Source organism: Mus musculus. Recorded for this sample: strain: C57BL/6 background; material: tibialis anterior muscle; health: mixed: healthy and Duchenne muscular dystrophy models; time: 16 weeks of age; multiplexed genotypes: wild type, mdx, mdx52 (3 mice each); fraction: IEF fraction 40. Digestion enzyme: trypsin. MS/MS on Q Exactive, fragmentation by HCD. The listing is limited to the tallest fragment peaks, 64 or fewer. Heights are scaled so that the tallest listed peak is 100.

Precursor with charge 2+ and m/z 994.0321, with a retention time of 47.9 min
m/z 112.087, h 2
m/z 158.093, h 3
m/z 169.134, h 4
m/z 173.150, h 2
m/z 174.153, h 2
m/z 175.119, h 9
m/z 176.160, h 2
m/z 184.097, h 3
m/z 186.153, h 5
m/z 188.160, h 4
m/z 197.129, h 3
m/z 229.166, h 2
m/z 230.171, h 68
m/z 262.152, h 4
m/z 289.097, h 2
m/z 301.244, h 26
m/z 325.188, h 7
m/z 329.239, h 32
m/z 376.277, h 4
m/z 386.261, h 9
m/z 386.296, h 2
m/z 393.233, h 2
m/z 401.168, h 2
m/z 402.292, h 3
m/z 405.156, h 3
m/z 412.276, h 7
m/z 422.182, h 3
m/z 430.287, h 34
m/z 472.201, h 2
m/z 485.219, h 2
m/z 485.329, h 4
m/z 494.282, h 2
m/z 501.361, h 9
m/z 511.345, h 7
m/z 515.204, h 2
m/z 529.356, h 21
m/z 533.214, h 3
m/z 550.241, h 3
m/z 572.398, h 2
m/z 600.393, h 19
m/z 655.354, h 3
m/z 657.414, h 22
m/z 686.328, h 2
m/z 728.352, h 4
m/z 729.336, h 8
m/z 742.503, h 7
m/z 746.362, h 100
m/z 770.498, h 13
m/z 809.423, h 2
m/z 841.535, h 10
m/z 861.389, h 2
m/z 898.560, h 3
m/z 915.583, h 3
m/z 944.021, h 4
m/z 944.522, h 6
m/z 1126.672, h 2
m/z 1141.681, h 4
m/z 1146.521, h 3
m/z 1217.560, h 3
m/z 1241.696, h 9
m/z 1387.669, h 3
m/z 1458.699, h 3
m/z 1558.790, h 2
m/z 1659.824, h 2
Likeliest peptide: (tmt)-VTVAGLAGK(succ)DPVQC(cam)SR (prob. 90%)
Modifications: a TMT 6/10/11-plex tag on the N-terminus, succinylation on K9 and carbamidomethylation on C14
Monoisotopic mass: 1986.0407 Da
Share of listed intensity explained: 87%
Cleavages seen: 14 of 15
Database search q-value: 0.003
Organism: Mus musculus
Stretches of unproven order: P11-V12
Marked peaks: {"746.362": "y_6", "230.171": "intact tag", "430.287": "b_2", "329.239": "b_1", "301.244": "a_1", "657.414": "b_5", "529.356": "b_3", "600.393": "b_4", "770.498": "b_6", "841.535": "b_7", "501.361": "a_3", "175.119": "y_1", "1241.696": "b_10", "729.336": "y_6-NH3", "511.345": "b_3-H2O", "412.276": "b_2-H2O", "325.188": "int(PVQ)", "742.503": "a_6", "169.134": "int(PV-CO)", "262.152": "y_2", "728.352": "y_6-H2O", "158.093": "y_1-NH3", "422.182": "y_3", "1458.699": "y_13", "1217.560": "y_10", "898.560": "b_8", "197.129": "int(PV)", "1387.669": "y_12", "405.156": "y_3-NH3", "550.241": "y_4", "402.292": "a_2", "533.214": "y_4-NH3", "1146.521": "y_9", "289.097": "int(QC(cam))", "472.201": "int(AGK(succ)D)", "861.389": "y_7", "485.219": "int(PVQC(cam))", "572.398": "a_4", "1126.672": "b_9", "401.168": "int(GK(succ)D)", "112.087": "Imm-R-NH3"}